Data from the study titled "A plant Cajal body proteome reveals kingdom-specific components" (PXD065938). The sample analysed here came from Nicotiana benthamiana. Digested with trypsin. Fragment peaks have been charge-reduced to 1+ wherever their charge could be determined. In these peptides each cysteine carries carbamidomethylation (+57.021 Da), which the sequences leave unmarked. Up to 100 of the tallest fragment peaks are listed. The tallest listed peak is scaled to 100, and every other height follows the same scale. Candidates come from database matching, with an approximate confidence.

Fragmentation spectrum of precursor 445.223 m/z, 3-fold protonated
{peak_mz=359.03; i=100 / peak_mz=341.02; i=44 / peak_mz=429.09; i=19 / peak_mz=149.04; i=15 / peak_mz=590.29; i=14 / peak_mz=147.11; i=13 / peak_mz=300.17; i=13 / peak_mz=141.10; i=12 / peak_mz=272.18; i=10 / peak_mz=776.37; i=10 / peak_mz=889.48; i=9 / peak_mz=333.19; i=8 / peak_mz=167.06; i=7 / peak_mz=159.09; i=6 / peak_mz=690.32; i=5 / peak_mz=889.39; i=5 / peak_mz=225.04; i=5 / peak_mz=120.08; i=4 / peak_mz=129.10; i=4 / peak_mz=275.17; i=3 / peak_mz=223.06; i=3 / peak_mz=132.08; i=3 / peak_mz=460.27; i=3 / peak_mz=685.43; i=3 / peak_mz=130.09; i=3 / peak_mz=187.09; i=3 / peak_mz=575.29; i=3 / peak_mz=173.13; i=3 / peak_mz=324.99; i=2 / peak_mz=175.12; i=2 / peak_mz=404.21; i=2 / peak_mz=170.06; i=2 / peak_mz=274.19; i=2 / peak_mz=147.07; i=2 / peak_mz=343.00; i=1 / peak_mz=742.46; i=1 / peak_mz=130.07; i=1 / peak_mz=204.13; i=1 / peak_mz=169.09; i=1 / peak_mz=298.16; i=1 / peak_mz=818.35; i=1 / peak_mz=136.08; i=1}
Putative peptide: WKETVDDWVR
Conf.: strong
Modified residues: none
Explained intensity: 6%
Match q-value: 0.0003
Ion assignments: imm(W) = 159.09; y1 = 175.12; y2 = 274.19; b2-NH3 = 298.16; y3 = 460.27; y4 = 575.29; y5 = 690.32